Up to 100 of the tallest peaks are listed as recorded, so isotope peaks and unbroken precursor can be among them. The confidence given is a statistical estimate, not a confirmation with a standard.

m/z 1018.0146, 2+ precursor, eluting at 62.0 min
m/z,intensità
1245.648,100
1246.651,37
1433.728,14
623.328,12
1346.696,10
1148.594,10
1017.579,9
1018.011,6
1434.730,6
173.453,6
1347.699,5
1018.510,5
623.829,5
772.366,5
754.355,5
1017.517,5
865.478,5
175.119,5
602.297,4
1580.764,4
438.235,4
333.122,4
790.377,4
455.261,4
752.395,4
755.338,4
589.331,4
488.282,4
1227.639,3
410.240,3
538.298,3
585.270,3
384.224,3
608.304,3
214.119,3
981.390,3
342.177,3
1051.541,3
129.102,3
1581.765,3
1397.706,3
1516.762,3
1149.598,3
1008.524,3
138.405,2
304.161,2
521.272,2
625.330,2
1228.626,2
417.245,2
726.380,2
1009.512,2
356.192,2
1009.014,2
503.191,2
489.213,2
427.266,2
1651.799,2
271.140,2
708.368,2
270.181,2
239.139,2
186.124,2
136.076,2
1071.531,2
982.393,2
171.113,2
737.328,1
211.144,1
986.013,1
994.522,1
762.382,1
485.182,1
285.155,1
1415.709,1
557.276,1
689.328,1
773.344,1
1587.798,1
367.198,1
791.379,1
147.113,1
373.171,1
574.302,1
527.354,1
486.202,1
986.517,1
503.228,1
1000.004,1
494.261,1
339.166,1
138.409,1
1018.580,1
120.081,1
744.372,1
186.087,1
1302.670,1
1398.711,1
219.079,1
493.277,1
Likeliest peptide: LGVNAM(+15.99)STPPGELYTALER
Probability correct: 99%
Mods: oxidation on M6 | Chemical formula: C88H143N23O30S | Protein: Periplasmic monocarboxylate binding protein of TRAP transport system (SMUL_1915, A0AA86E018) | Position in protein: 184-202
Marked peaks: [(136.076, "imm. Y"), (171.113, "b2"), (175.119, "y1"), (186.087, "int(NA)"), (186.124, "int(VN-CO)"), (214.119, "int(VN)"), (219.079, "int(AM(+15.99))"), (270.181, "b3"), (271.140, "int(GVN)"), (285.155, "int(VNA)"), (304.161, "y2"), (333.122, "int(NAM(+15.99))"), (342.177, "int(GVNA)"), (367.198, "b4-NH3"), (384.224, "b4"), (417.245, "y3"), (427.266, "a5"), (438.235, "b5-NH3"), (455.261, "b5"), (488.282, "y4"), (494.261, "int(PPGEL)"), (538.298, "b6-CH4SO"), (574.302, "a6"), (585.270, "b6-NH3"), (589.331, "y5"), (602.297, "b6"), (623.328, "y11²⁺"), (623.829, "y11²⁺ M+1"), (625.330, "b7-CH4SO"), (689.328, "b7"), (708.368, "y13-H2O²⁺"), (726.380, "b8-CH4SO"), (752.395, "y6"), (762.382, "a8"), (772.366, "b8-H2O"), (773.344, "b8-NH3"), (790.377, "b8"), (791.379, "b8 M+1"), (865.478, "y7"), (986.013, "precursor-CH4SO²⁺"), (986.517, "precursor-CH4SO²⁺ M+1"), (994.522, "y8"), (1018.011, "precursor²⁺"), (1018.510, "precursor²⁺ M+1"), (1051.541, "y9"), (1148.594, "y10"), (1149.598, "y10 M+1"), (1227.639, "y11-H2O"), (1228.626, "y11-NH3"), (1245.648, "y11"), (1246.651, "y11 M+1"), (1346.696, "y12"), (1347.699, "y12 M+1"), (1415.709, "y13-H2O"), (1433.728, "y13"), (1434.730, "y13 M+1"), (1516.762, "y14-CH4SO"), (1580.764, "y14"), (1581.765, "y14 M+1"), (1587.798, "y15-CH4SO"), (1651.799, "y15")]

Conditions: The study's record names Sulfurospirillum multivorans and Sulfurospirillum cavolei NBRC 109482. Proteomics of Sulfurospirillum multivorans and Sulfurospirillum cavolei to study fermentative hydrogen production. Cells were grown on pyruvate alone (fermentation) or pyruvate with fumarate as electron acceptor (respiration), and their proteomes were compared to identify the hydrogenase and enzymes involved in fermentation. The sample: material: cells; extract: crude extract, short SDS gel cleanup. The peptides result from digestion with trypsin. Tandem mass spectra were obtained on Orbitrap Fusion by means of HCD fragmentation.